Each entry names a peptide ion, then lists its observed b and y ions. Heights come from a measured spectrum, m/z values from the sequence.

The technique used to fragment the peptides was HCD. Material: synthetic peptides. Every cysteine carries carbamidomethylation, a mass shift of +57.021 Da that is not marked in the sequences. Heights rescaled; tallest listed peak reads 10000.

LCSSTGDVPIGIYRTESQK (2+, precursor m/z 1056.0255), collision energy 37
> 147.1128 251 = y1
> 274.1220 2273 = b2
> 361.1540 689 = b3
> 362.2034 535 = y3
> 491.2460 271 = y4
> 592.2937 370 = y5
> 646.3539 566 = y11++
> 721.2821 342 = b7
> 748.3948 611 = y6
> 911.4581 1321 = y7
> 1024.5422 293 = y8
> 1081.5636 2367 = y9
> 1194.6477 872 = y10
> 1291.7004 10000 = y11
> 1390.7689 2119 = y12
> 1505.7958 404 = y13
> 1562.8173 888 = y14
> 1663.8650 353 = y15
> 1837.9291 406 = y17

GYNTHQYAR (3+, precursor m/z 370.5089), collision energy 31
> 175.1190 3826 = y1
> 337.6721 7588 = y5++
> 388.1959 3909 = y6++
> 409.2194 4194 = y3
> 445.2174 4912 = y7++
> 537.2780 10000 = y4
> 674.3369 3325 = y5

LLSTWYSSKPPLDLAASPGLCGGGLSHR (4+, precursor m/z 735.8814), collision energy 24
> 175.1190 378 = y1
> 227.1754 4646 = b2
> 312.1779 242 = y2
> 314.2074 1140 = b3
> 342.1828 460 = y7++
> 399.2099 477 = y3
> 415.2551 545 = b4
> 422.1982 1390 = y8++
> 478.7402 299 = y9++
> 555.7773 5024 = y11++
> 569.3154 275 = y5
> 582.3084 244 = b10++
> 599.2933 2004 = y12++
> 601.3344 754 = b5
> 625.6562 2264 = y19+++
> 626.3369 1587 = y6
> 634.8118 1373 = y13++
> 668.3546 1187 = y20+++
> 670.3304 2091 = y14++
> 683.3583 2213 = y7
> 697.3652 1827 = y21+++
> 726.3759 5645 = y22+++
> 726.8724 3657 = y15++
> 744.8903 349 = b13++
> 764.3978 573 = b6
> 780.7303 10000 = y23+++
> 784.3859 923 = y16++
> 836.9509 361 = b15++
> 842.7568 3015 = y24+++
> 872.4694 430 = b16++
> 876.4393 2048 = y25+++
> 889.4543 1159 = y18++
> 905.4500 7910 = y26+++
> 915.9855 319 = b17++
> 937.9807 2050 = y19++
> 943.1447 569 = y27+++
> 1013.4945 366 = y10
> 1110.5472 2047 = y11
> 1197.5793 591 = y12

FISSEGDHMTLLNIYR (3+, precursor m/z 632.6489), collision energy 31
> 175.1190 1572 = y1
> 261.1598 1216 = b2
> 565.3093 730 = y4
> 580.8159 897 = y9++
> 638.3293 3035 = y10++
> 666.8401 571 = y11++
> 678.3933 371 = y5
> 731.3614 511 = y12++
> 774.8774 1580 = y13++
> 791.4774 647 = y6
> 818.3934 10000 = y14++
> 874.9354 891 = y15++
> 892.5251 1519 = y7
> 1023.5656 1469 = y8
> 1160.6245 568 = y9

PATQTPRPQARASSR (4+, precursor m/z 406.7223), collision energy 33
> 169.0972 339 = b2
> 175.1190 287 = y1
> 375.8794 256 = y10+++
> 402.2230 441 = b11+++
> 420.2201 220 = y4
> 436.7385 548 = y8++
> 452.2481 383 = y12+++
> 485.9307 4299 = y13+++
> 489.2618 129 = b9++
> 509.6097 10000 = y14+++
> 563.3154 181 = y10++

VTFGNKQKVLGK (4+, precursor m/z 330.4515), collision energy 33
> 147.1128 3982 = y1
> 159.1128 228 = y3++
> 201.1234 649 = b2
> 204.1343 10000 = y2
> 317.2183 5498 = y3
> 400.7713 1107 = y7++
> 416.2867 2666 = y4
> 457.7927 665 = y8++
> 486.3035 2717 = y9++
> 544.3817 2061 = y5
> 559.8376 818 = y10++
> 610.3615 290 = y11++
> 672.4403 1520 = y6
> 800.5353 923 = y7

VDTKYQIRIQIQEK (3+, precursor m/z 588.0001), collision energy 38
> 147.1128 9312 = y1
> 215.1026 6030 = b2
> 259.1526 487 = y4++
> 276.1554 3916 = y2
> 316.1503 481 = b3
> 368.1872 764 = b6++
> 404.2140 1643 = y3
> 457.7745 609 = y7++
> 502.7798 464 = b8++
> 514.3166 1113 = y8++
> 517.2980 1586 = y4
> 578.3458 2937 = y9++
> 607.3086 287 = b5
> 623.3511 875 = b10++
> 645.3566 584 = y5
> 659.8775 10000 = y10++
> 679.8932 268 = b11++
> 723.9250 2244 = y11++
> 758.4407 630 = y6
> 774.4489 2625 = y12++
> 831.9623 1613 = y13++
> 914.5418 1350 = y7
> 1004.5524 293 = b8
> 1027.6259 1726 = y8
> 1155.6844 1678 = y9
> 1245.6949 379 = b10
> 1318.7478 2175 = y10

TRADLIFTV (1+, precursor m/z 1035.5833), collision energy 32
> 219.1339 328 = y2
> 258.1561 980 = b2
> 329.1932 640 = b3
> 444.2201 10000 = b4
> 557.3042 2001 = b5
> 670.3882 1848 = b6
> 817.4567 1505 = b7
> 918.5043 1445 = b8
> 934.5356 454 = y8

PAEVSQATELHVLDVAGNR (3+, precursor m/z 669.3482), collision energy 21
> 169.0972 3462 = b2
> 298.1397 3657 = b3
> 346.1833 435 = y3
> 397.2082 3855 = b4
> 417.2205 572 = y4
> 484.2402 724 = b5
> 490.7672 1132 = y9++
> 516.2889 931 = y5
> 547.3093 2507 = y10++
> 582.2882 3242 = b11++
> 631.3158 1942 = y6
> 631.8224 3962 = b12++
> 662.3544 1871 = y12++
> 688.3644 1483 = b13++
> 697.8730 2024 = y13++
> 744.3999 3787 = y7
> 745.8779 1388 = b14++
> 761.9023 1406 = y14++
> 805.4183 10000 = y15++
> 830.9307 796 = b16++
> 843.4683 1543 = y8
> 854.9525 6162 = y16++
> 919.4738 8555 = y17++
> 954.9923 3030 = y18++
> 980.5272 681 = y9
> 1026.5103 720 = b10

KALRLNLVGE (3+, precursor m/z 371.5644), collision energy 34
> 148.0604 10000 = y1
> 200.1394 563 = b2
> 205.0819 6104 = y2
> 291.7079 254 = b5++
> 313.2234 142 = b3
> 348.7294 4524 = b6++
> 405.2714 3774 = b7++
> 454.8056 306 = b8++
> 469.3245 665 = b4
> 483.3164 121 = b9++
> 582.4086 875 = b5
> 696.4515 4915 = b6
> 809.5356 3506 = b7